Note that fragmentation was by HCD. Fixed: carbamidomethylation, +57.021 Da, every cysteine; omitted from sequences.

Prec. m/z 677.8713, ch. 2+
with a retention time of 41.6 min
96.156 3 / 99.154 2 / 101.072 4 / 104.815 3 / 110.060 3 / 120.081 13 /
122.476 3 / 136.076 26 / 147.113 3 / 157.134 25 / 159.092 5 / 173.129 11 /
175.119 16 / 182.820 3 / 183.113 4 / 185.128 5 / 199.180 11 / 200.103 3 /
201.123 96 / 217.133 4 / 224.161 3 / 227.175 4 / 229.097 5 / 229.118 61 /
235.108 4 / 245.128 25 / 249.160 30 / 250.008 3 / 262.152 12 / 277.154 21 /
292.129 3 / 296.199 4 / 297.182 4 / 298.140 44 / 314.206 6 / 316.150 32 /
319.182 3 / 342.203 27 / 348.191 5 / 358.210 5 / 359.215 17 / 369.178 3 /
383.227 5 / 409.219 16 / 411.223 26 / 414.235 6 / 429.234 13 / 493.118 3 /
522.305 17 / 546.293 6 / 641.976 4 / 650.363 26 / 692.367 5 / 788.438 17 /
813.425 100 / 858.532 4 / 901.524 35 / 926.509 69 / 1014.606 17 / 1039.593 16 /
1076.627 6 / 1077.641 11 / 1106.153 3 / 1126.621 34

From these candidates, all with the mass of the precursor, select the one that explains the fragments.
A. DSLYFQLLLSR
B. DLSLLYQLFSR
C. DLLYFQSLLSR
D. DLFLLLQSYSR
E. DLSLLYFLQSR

Answer: B
Matched b and y fragment ions: 4 for A, 12 for B, 5 for C, 4 for D and 10 for E.

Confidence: high, 99%
Labelled peaks:
* 175.119 = y1
* 262.152 = y2
* 409.219 = y3
* 522.305 = y4
* 650.363 = y5
* 813.425 = y6
* 926.509 = y7
* 1039.593 = y8
* 1126.621 = y9
* 229.118 = b2
* 316.150 = b3
* 429.234 = b4
* 298.140 = b3-18
* 411.223 = b4-18
* 201.123 = a2
* 199.180 = LL-28 internal
* 227.175 = LL internal
* 235.108 = FS internal
* 249.160 = LY-28 internal
* 277.154 = LY internal
* 292.129 = YQ internal
* 296.199 = LSL-18 internal
* 314.206 = LSL internal
* 348.191 = LFS internal
* 101.072 = imm(Q)
* 120.081 = imm(F)
* 136.076 = imm(Y)